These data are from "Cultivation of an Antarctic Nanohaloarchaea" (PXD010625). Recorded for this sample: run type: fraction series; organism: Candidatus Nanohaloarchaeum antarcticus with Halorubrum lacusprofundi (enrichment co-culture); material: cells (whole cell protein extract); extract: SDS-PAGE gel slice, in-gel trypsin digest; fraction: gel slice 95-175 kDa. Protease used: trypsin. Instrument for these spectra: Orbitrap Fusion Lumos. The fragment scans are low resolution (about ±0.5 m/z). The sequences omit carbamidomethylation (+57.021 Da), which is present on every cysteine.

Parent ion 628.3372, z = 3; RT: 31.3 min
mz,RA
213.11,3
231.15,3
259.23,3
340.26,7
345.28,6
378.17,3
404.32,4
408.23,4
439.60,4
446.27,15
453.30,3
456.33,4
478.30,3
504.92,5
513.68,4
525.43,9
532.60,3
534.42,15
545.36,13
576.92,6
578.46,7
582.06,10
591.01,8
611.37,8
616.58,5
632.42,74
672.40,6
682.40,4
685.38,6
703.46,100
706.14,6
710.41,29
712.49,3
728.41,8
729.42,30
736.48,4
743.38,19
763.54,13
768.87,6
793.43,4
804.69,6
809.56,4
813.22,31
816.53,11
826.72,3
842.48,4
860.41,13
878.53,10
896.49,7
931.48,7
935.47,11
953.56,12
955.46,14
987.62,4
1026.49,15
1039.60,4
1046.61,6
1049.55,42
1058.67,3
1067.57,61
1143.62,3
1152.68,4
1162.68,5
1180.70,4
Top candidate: EEVDRVPAGNIASVTGLR
Probability correct: 99%
Modifications: none
Intensity explained: 71%
Backbone bonds with an ion: 13 of 17
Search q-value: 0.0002
Measured neutral mass: 1881.990 Da
Order not shown by the fragments: R5-V6, G16-R18
Labelled peaks: 703.46 y7, 632.42 y6, 1067.57 b10, 1049.55 b10-H2O, 813.22 y16++, 710.41 b6-H2O or b14-H2O++, 446.27 y4, 534.42 b10++, 763.54 y15++, 545.36 y5, 953.56 b9, 816.53 y8, 935.47 b9-H2O, 878.53 b8-H2O, 582.06 b11-H2O++, 525.43 b10-H2O++, 611.37 b5-H2O, 728.41 b6, 591.01 b11++, 896.49 b8, 578.46 y12++, 340.26 b3-H2O, 345.28 y3, 706.14 y14++, 685.38 y7-H2O, 987.62 y10, 1180.70 b11, 231.15 a2, 1058.67 y11, 259.23 b2